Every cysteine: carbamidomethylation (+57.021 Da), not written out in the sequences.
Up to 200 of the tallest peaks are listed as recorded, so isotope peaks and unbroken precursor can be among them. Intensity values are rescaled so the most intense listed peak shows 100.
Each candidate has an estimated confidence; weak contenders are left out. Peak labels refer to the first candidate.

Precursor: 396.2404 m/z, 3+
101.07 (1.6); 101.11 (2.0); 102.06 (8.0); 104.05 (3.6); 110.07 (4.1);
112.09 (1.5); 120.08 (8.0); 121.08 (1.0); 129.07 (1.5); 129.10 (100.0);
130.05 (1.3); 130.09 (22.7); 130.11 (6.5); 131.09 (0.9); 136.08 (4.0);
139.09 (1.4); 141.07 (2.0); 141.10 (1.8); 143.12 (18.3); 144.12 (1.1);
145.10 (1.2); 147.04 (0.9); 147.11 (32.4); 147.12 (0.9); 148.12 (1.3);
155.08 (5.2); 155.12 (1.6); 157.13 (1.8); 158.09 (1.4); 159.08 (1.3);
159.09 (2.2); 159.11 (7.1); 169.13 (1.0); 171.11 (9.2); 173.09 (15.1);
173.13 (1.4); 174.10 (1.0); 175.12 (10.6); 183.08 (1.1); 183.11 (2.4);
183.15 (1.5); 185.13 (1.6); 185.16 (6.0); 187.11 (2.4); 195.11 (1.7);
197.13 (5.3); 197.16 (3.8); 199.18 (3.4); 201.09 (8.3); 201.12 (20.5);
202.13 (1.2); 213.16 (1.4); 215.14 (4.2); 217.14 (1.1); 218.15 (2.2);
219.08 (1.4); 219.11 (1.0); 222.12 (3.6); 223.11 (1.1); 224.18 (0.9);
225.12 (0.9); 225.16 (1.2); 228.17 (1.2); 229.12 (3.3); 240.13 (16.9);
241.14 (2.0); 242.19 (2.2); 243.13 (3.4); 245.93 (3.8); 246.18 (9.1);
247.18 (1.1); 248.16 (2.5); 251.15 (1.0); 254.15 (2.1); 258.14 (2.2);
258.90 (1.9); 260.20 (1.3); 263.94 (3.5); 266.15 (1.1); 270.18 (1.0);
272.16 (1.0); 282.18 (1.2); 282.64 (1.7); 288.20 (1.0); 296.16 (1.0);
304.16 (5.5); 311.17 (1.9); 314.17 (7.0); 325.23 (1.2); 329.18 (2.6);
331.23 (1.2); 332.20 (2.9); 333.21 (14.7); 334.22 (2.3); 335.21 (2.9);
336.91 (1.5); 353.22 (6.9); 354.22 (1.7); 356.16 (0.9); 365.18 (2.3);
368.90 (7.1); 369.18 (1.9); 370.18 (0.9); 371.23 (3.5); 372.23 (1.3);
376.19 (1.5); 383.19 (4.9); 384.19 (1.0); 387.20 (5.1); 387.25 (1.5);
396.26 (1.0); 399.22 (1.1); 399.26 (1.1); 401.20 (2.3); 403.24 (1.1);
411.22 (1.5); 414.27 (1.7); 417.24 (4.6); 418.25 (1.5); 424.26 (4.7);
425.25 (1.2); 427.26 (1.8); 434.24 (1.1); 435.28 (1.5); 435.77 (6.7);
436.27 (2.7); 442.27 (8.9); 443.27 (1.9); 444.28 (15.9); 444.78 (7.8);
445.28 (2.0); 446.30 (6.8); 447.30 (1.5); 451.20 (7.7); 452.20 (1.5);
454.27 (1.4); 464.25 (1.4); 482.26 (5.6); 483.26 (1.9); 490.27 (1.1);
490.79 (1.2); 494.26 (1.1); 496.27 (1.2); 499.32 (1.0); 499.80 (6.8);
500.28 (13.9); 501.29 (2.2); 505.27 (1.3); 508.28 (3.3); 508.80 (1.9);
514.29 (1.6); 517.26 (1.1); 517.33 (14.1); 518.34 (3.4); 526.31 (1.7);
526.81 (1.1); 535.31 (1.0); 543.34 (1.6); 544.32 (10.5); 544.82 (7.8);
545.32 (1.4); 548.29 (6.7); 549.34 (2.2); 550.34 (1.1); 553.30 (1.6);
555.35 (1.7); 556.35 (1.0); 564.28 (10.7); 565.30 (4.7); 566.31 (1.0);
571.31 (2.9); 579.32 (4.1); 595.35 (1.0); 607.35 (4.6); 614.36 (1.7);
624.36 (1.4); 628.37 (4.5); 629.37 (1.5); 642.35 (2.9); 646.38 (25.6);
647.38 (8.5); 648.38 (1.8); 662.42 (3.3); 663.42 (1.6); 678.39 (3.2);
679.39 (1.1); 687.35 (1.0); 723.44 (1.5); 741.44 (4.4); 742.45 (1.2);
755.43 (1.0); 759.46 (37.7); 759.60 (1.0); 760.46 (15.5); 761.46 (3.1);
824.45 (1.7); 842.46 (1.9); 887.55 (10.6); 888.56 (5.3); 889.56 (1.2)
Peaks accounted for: 147.11 (y1 +K), 246.18 (y2 +V), 333.21 (y3 +S), 446.30 (y4 +L), 517.33 (y5 +A), 646.38 (y6 +E), 759.46 (y7 +L), 887.55 (y8 +K), 444.28 (y8(2+)), 508.80 (y9(2+) +E), 544.32 (y10(2+) +A), 171.11 (b2 +VA), 129.10 (y1-18), 130.09 (y1-17), 228.17 (y2-18), 215.14 (y4-17(2+)), 499.32 (y5-18), 628.37 (y6-18), 741.44 (y7-18), 371.23 (y7-18(2+)), 435.28 (y8-18(2+)), 435.77 (y8-17(2+)), 499.80 (y9-18(2+)), 411.22 (b4-17), 143.12 (a2), 272.16 (a3), 296.16 (LEA-18 internal), 311.17 (AEK-18 internal), 314.17 (LEA internal), 329.18 (AEK internal), 401.20 (EALS internal), 427.26 (LEAL internal), 442.27 (AEKL internal), 101.11 (imm. K), 102.06 (imm. E), 130.11 (y1-18 isotope), 131.09 (y1-17 isotope), 144.12 (a2 isotope), 148.12 (y1 isotope), 247.18 (y2 isotope), 334.22 (y3 isotope), 436.27 (y8-17(2+) isotope), 443.27 (AEKL internal isotope), 444.78 (y8(2+) isotope), 445.28 (y8(2+) 2nd isotope), 447.30 (y4 isotope), 518.34 (y5 isotope), 544.82 (y10(2+) isotope), 545.32 (y10(2+) 2nd isotope), 629.37 (y6-18 isotope), 647.38 (y6 isotope), 648.38 (y6 2nd isotope), 742.45 (y7-18 isotope), 760.46 (y7 isotope), 761.46 (y7 2nd isotope), 888.56 (y8 isotope), 889.56 (y8 2nd isotope)
Interpretation: VAEKLEALSVK
Conf.: 99%
Elemental formula: C53H95N13O17 | Calculated mass: 1185.6969 Da | Precursor mass error: +2.1 ppm | Share of listed intensity explained: 54% | Bond coverage: 10 of 10 | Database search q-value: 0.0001 | Protein: Ran-specific GTPase-activating protein (RANBP1, P43487) | Protein's organism: Homo sapiens | Neutral mass: 1185.699 Da

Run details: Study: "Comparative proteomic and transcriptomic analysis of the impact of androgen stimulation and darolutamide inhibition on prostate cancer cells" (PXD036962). Sample source (organism): Homo sapiens. Sample details: strain: VCaP; material: prostate cancer cell line. The proteins were cleaved with trypsin. Acquisition details: instrument Q Exactive Plus, fragmentation HCD.